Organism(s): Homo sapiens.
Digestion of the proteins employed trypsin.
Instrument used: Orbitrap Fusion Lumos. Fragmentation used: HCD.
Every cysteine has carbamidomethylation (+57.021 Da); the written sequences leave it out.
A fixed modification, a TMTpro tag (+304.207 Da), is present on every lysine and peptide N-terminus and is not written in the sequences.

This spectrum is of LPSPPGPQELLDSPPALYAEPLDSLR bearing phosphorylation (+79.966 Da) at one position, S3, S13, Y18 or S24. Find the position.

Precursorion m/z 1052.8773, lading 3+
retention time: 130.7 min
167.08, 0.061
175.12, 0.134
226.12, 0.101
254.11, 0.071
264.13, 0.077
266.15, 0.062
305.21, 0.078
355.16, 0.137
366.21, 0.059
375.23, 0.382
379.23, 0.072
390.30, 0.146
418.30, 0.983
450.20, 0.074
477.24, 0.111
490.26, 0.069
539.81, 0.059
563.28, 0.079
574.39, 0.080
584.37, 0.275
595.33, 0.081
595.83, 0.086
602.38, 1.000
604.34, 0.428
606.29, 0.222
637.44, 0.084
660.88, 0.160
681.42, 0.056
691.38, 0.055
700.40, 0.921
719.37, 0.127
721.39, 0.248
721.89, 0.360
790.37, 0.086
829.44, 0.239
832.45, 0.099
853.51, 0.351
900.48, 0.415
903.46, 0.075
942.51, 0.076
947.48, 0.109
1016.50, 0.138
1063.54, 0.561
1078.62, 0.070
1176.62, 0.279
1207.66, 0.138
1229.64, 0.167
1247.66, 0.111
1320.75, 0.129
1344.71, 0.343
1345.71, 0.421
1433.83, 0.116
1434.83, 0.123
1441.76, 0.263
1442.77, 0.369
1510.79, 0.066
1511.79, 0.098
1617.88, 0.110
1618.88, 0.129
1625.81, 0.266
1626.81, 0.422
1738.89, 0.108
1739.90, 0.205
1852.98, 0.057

There is a fit between y9 at 1063.54, y10 at 1176.62 and y12 at 1344.71 and S13, and none between y9 at 1063.54, y10 at 1176.62 and y12 at 1344.71 and Y18. S13 fits b3 at 602.38, b6 at 853.51 and b9 at 1207.66; the alternative, S3, fails to. y6 at 700.40, y8 at 900.48 and y9 at 1063.54 can be matched with the modification on S13, but not with it on S24. It is on S13, making the peptide LPSPPGPQELLDS[Phospho]PPALYAEPLDSLR.

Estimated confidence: 0.99
Fragment ions: 175.12 -> y1; 226.12 -> int(PQ); 266.15 -> int(PPA); 305.21 -> whole tag; 355.16 -> int(PQE); 375.23 -> y3; 379.23 -> int(PPAL); 390.30 -> a1; 418.30 -> b1; 477.24 -> int(PPGPQ); 490.26 -> y4; 574.39 -> a3; 584.37 -> b3-H2O; 602.38 -> b3; 606.29 -> int(PPGPQE); 681.42 -> b4-H2O; 700.40 -> y6; 721.39 -> y13++; 721.89 -> y13++ 13C; 829.44 -> y7; 853.51 -> b6; 900.48 -> y8; 1063.54 -> y9; 1078.62 -> b8; 1176.62 -> y10; 1207.66 -> b9; 1247.66 -> y11; 1320.75 -> b10; 1344.71 -> y12; 1345.71 -> y12 13C; 1433.83 -> b11; 1434.83 -> b11 13C; 1441.76 -> y13; 1442.77 -> y13 13C; 1510.79 -> y14-H3PO4; 1511.79 -> y14-H3PO4 13C; 1617.88 -> b13-H3PO4; 1618.88 -> b13-H3PO4 13C; 1625.81 -> y15-H3PO4; 1626.81 -> y15-H3PO4 13C; 1738.89 -> y16-H3PO4; 1739.90 -> y16-H3PO4 13C